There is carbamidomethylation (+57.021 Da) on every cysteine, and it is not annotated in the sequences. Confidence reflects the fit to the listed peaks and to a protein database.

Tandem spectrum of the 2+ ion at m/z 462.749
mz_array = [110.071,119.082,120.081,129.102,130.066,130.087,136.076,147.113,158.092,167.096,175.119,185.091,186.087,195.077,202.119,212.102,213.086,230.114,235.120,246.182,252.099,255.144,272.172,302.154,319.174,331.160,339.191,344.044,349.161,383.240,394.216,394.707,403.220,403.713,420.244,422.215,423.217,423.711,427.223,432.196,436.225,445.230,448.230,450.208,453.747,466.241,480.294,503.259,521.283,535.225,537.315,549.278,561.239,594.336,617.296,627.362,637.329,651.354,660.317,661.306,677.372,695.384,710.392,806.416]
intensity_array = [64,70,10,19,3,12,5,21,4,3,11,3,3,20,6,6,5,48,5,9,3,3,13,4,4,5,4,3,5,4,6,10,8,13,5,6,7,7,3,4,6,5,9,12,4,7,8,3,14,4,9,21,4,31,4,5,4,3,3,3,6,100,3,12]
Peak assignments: 695.384 [y7]; 110.071 [Imm-H]; 230.114 [b2]; 594.336 [y6]; 147.113 [y1]; 129.102 [y1-H2O]; 403.713 [y8-NH3^2+]; 806.416 [y8-NH3]; 130.087 [y1-NH3]; 246.182 [y2]; 537.315 [y5]; 403.220 [y8-H2O^2+]; 480.294 [y4]; 677.372 [y7-H2O]; 212.102 [b2-H2O]; 202.119 [a2]; 331.160 [b3]; 213.086 [b2-NH3]; 235.120 [int. PH]; 349.161 [int. GGPH]; 453.747 [p-H2O^2+]; 383.240 [y3]; 339.191 [y7-H2O^2+]; 661.306 [b7-H2O]
Peptide: TQTGGPHVK
Confidence: high, 99%
Modified residues: none
Elemental formula: C39H65N13O13
Intensity explained: 56%
Bonds covered: 7 of 8
Measured neutral mass: 923.483 Da

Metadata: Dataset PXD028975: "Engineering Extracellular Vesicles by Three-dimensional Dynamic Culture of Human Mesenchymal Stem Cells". The material is from Homo sapiens. Conditions of this sample: strain: primary bone marrow mesenchymal stem cells; material: extracellular vesicles from conditioned medium; treatment: 3D dynamic aggregate culture; medium: alpha-MEM with 10% EV-depleted fetal bovine serum; extract: PEG precipitation, S-trap digest, high pH reversed-phase fractionation. The protein sample was treated with trypsin for digestion. The mass spectrometer was Q Exactive HF.